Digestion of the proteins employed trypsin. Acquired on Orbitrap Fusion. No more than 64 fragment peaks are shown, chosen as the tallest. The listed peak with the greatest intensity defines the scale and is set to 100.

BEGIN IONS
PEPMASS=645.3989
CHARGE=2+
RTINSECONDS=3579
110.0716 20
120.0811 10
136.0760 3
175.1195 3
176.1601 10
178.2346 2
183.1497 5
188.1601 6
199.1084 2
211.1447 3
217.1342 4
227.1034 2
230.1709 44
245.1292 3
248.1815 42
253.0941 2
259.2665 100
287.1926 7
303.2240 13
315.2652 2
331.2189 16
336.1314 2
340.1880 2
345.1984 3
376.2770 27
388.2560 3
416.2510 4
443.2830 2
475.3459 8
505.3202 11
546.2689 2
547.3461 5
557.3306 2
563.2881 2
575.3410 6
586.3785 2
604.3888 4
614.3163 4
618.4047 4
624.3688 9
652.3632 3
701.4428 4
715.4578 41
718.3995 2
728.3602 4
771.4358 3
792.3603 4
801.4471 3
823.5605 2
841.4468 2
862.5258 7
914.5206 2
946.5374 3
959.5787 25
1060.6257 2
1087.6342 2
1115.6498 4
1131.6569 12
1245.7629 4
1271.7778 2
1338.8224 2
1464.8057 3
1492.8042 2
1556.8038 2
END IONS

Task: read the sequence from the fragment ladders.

The neutral mass of the precursor (m/z 645.3989, 2+) is 1288.783 Da.

Here is the y series, read from the C-terminus and starting from water plus a proton (19.018):
y1 376.2770: +357.2592 = K(+229.16)
y2 505.3202: +129.0432 = E
y3 618.4047: +113.0845 = L/I
y4 715.4578: +97.0531 = P
y5 862.5258: +147.0680 = F
y6 959.5787: +97.0529 = P
Interval from the last y ion to the full peptide (MH+): 330.21 = T with the terminal +229.16

b ions: N-terminus first, starting mass one proton (1.007):
b1 331.2189: +330.2116 = T with the terminal +229.16
b3 575.3410: +244.1221 = tentatively F + P, or L/I + M, order unknown
b? 914.5206: +339.1796 = a gap that this step does not resolve
Subtracting water and the last b ion from MH+: 357.26 = K(+229.16)

The match is [+229.1629]-TPFPIEK[+229.1629] (calculated mass 1288.780 Da). Caveat: nothing in these steps tells L from I.

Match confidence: firm
Fragment matches:
m/z 376.2770: y1 +K[+229.1629]
m/z 505.3202: y2 +E
m/z 618.4047: y3 +I
m/z 715.4578: y4 +P
m/z 862.5258: y5 +F
m/z 959.5787: y6 +P
m/z 331.2189: b1 +[+229.1629]-T
m/z 575.3410: b3 +PF
m/z 914.5206: b6 +PIE
m/z 557.3306: b3-H2O
m/z 303.2240: a1
m/z 547.3461: a3
m/z 340.1880: internal-PIE
m/z 120.0811: imm. F
m/z 230.1709: cleaved tag